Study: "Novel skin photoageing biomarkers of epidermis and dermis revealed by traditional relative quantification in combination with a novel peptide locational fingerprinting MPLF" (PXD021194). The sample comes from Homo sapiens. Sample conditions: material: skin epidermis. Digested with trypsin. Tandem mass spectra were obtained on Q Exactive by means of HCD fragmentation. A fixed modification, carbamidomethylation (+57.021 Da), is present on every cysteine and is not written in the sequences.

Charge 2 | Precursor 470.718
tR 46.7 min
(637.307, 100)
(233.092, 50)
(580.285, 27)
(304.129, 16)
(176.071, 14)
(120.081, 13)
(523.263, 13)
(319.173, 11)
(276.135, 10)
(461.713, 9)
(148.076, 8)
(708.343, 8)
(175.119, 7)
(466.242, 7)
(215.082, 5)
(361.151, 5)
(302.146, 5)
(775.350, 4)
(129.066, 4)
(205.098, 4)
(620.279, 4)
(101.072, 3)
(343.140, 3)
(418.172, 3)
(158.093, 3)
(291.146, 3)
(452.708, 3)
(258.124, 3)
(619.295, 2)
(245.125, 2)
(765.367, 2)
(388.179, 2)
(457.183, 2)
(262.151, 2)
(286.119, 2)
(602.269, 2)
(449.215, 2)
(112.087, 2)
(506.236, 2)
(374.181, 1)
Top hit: K(+27.99)M(+15.99)NGYQR (confidence 0.65); else (+27.99)-KM(+15.99)NGYQR (confidence 0.25)
Matched peaks under the best match:
(637.307, 100) y5
(233.092, 50) n/a
(580.285, 27) n/a
(304.129, 16) b2
(176.071, 14) n/a
(120.081, 13) n/a
(523.263, 13) y4
(319.173, 11) n/a
(276.135, 10) a2
(461.713, 9) p-H2O++
(148.076, 8) n/a
(708.343, 8) n/a
(175.119, 7) y1
(466.242, 7) y3
(215.082, 5) n/a
(361.151, 5) n/a
(302.146, 5) n/a
(775.350, 4) n/a
(129.066, 4) n/a
(205.098, 4) n/a
(620.279, 4) y5-NH3
(101.072, 3) imm. Q
(343.140, 3) n/a
(418.172, 3) b3
(158.093, 3) y1-NH3
(291.146, 3) n/a
(452.708, 3) n/a
(258.124, 3) n/a
(619.295, 2) n/a
(245.125, 2) n/a
(765.367, 2) n/a
(388.179, 2) n/a
(457.183, 2) b4-H2O
(262.151, 2) n/a
(286.119, 2) b2-H2O
(602.269, 2) n/a
(449.215, 2) y3-NH3
(112.087, 2) imm. R-NH3
(506.236, 2) y4-NH3
(374.181, 1) n/a